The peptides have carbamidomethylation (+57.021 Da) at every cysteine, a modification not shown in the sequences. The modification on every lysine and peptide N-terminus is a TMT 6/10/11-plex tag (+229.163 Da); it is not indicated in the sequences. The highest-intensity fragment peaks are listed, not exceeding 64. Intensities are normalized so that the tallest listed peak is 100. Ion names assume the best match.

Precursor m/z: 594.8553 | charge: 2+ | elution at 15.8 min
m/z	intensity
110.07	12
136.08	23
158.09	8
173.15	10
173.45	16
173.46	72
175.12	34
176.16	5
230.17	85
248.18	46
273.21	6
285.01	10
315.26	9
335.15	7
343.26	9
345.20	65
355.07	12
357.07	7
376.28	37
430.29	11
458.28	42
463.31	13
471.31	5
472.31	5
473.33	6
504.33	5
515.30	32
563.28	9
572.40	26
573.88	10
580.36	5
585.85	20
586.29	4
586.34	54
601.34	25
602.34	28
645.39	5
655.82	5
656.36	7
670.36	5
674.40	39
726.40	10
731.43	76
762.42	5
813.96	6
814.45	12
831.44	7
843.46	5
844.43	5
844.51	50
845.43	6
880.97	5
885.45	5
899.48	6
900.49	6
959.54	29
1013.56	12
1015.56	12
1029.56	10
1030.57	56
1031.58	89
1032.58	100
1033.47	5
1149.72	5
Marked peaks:
intact tag 230.17
b1 345.20
y1 376.28
a2 430.29
b2 458.28
y2 463.31
b3 515.30
precursor-H2O²⁺ 585.85
precursor-NH3²⁺ 586.34
y4 674.40
b5 726.40
y5 731.43
y6 844.51
ID: DLGPNSK (95%)
Modified residues: only the fixed ones
Chemical formula: C46[13C]8H91N11[15N]2O16
Bonds covered: 5 of 6
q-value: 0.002
Source protein: Calpain-11 (CAPN11, Q9UMQ6)
Location: 96-102
Protein's organism: Homo sapiens
Measured neutral mass: 1187.696 Da
Residues the ladder does not order: P4-N5

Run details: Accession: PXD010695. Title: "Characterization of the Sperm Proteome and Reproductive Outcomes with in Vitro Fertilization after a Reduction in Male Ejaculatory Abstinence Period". The sample comes from Homo sapiens. The protease here was trypsin. Instrument: Orbitrap Fusion, HCD.